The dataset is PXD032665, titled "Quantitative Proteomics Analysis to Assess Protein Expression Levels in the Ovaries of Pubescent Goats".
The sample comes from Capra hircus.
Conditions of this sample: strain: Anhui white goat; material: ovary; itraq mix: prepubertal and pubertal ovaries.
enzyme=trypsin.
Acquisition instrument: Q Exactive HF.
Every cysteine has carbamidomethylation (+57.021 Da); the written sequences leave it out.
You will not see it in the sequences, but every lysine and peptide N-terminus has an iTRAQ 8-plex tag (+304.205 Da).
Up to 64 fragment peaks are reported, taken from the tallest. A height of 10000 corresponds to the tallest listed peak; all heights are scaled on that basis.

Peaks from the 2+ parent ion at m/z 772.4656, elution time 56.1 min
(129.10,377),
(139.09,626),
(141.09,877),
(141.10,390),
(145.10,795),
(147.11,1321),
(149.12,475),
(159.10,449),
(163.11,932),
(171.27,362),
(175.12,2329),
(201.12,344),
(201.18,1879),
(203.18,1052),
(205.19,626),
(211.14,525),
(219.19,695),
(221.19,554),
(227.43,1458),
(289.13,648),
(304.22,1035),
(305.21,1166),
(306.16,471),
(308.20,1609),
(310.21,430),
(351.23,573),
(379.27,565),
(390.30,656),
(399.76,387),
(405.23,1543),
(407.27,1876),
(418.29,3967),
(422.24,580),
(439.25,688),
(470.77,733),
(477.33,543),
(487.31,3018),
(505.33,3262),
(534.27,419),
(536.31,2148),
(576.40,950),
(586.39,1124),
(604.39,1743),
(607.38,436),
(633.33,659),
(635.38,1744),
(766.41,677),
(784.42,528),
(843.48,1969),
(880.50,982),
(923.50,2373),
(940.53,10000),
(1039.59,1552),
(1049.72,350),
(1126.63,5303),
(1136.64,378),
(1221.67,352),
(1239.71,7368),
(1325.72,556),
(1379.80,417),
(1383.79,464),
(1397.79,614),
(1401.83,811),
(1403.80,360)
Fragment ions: {"y1": 175.12, "internal-PL": 211.14, "y2-NH3": 289.13, "y2": 306.16, "internal-PPL": 308.20, "internal-PLV": 310.21, "a1": 390.30, "y3": 405.23, "internal-VPPL": 407.27, "b1": 418.29, "y7++": 422.24, "internal-PLVE": 439.25, "y8++": 470.77, "a2": 477.33, "b2-H2O": 487.31, "b2": 505.33, "y4": 534.27, "internal-PPLVE": 536.31, "a3": 576.40, "b3-H2O": 586.39, "b3": 604.39, "y5": 633.33, "internal-PPLVEV": 635.38, "y7": 843.48, "y8-NH3": 923.50, "y8": 940.53, "y9": 1039.59, "y10": 1126.63}
Candidates: {"LSVPPLVEVMR": "good"}
Modified residues: only the fixed ones | Calculated monoisotopic mass: 1542.9110 Da | Precursor error: +3.6 ppm | Bonds covered: 9 of 10 | Measured neutral mass: 1542.917 Da | Stretches of unproven order: P5-L6